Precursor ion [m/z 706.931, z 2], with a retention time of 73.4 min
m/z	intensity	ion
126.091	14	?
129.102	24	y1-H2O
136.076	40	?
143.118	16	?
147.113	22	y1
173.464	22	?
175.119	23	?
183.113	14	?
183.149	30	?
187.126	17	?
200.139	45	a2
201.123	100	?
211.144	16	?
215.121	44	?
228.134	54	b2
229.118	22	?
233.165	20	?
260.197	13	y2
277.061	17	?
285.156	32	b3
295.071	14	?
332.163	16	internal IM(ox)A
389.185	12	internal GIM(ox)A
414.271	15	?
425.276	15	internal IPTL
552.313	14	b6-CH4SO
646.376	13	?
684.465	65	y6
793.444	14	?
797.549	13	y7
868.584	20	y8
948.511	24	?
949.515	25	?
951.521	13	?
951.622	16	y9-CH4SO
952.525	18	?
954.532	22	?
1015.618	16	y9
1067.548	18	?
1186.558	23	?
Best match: NLGIM(ox)AIPTLLIK 99%
Mods: oxidation on M5
Theoretical neutral mass: 1411.8473 Da
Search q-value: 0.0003
Precursor neutral mass: 1411.847 Da

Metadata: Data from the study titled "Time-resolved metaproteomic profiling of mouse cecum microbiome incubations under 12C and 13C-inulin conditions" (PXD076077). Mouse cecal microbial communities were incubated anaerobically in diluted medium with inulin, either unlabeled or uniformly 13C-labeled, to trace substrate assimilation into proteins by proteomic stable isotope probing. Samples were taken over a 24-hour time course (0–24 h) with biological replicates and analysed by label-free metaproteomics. Protease used: trypsin. Measured on Orbitrap Fusion (HCD).